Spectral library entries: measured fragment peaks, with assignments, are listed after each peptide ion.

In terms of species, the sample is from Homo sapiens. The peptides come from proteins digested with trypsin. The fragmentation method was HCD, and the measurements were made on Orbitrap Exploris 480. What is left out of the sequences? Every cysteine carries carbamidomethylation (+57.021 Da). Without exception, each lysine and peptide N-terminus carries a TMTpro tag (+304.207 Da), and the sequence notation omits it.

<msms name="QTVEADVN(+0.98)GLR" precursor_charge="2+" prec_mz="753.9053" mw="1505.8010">
<mzs>112.087 115.086 116.070 120.081 143.118 150.189 158.092 171.076 175.119 230.170 232.176 233.180 248.193 271.176 286.139 288.202 305.214 310.187 323.224 328.197 345.224 405.277 414.245 425.214 433.272 442.240 443.223 460.251 534.319 542.291 559.319 605.394 633.388 674.346 734.435 744.905 745.383 762.430 833.467 874.427 931.470 948.494 973.490 1019.565 1047.562 1065.575 1074.540 1115.594 1162.589 1202.610 1219.614 1277.644 1328.653 1332.666 1333.672 1334.667 1345.677 1346.673 1349.684 1350.687 1351.689 1375.677 1378.678 1380.688</mzs>
<intensities>17 30 14 13 21 18 56 25 253 91 17 22 14 31 13 21 59 36 36 32 1000 38 51 15 147 59 79 252 99 30 534 25 74 23 20 25 102 114 56 46 15 312 28 17 50 28 89 20 136 20 25 52 34 23 46 69 95 258 101 199 490 13 14 15</intensities>
<annotation>"immonium R-NH3" "" "" "" "" "" "y1-NH3" "" "y1" "" "" "" "" "y2-NH3" "internal-ADV" "y2" "whole tag" "" "" "y3-NH3" "y3" "a1" "" "" "b1" "y4-H2O" "y4-NH3" "y4" "b2" "y5-NH3" "y5" "a3" "b3" "y6" "a4" "prec-H2O++" "y7" "b4" "b5" "y8" "b6-NH3" "b6" "y9" "a7" "b7" "" "y10" "" "b8" "" "b9" "" "" "" "" "" "" "" "" "" "" "" "" ""</annotation>
</msms>
Match confidence: 0.99

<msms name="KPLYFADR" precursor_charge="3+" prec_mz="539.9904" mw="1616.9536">
<mzs>110.071 112.087 116.071 120.081 136.075 175.119 183.149 211.144 230.170 233.180 273.119 305.214 323.225 344.156 355.264 369.261 374.206 388.286 420.240 451.319 474.329 485.952 508.251 510.553 541.865 548.374 555.862 576.378 577.377 581.394 582.397 629.394 657.380 671.316 694.903 701.905 707.338 720.403 722.424 728.914 729.416 731.422 731.923 732.424 864.423 881.449 1161.958 1225.645 1286.686 1288.719 1289.709 1290.702 1295.687 1297.687 1299.685 1303.710 1305.713 1307.723 1309.725 1324.689 1331.707 1333.704 1337.720 1338.717</mzs>
<intensities>120 60 64 203 121 1000 108 106 197 83 72 153 213 64 165 222 70 103 80 200 195 54 107 62 51 53 150 60 79 66 166 98 57 61 62 54 62 57 74 305 433 362 548 641 109 685 53 46 46 51 59 88 385 317 216 267 321 469 406 93 75 79 49 86</intensities>
<annotation>"" "immonium R-NH3" "" "immonium F" "immonium Y" "y1" "" "" "" "" "y2-NH3" "whole tag" "" "y3-NH3" "" "b1++" "internal-PLY" "" "" "" "b3++" "" "y4" "" "" "" "b4++" "" "" "" "" "b5++" "" "y5" "" "" "internal-PLYFAD" "" "b7++" "" "" "" "" "" "y7-NH3" "y7" "" "" "" "" "" "" "" "" "" "" "" "" "" "" "" "" "" ""</annotation>
</msms>
Match confidence: 0.98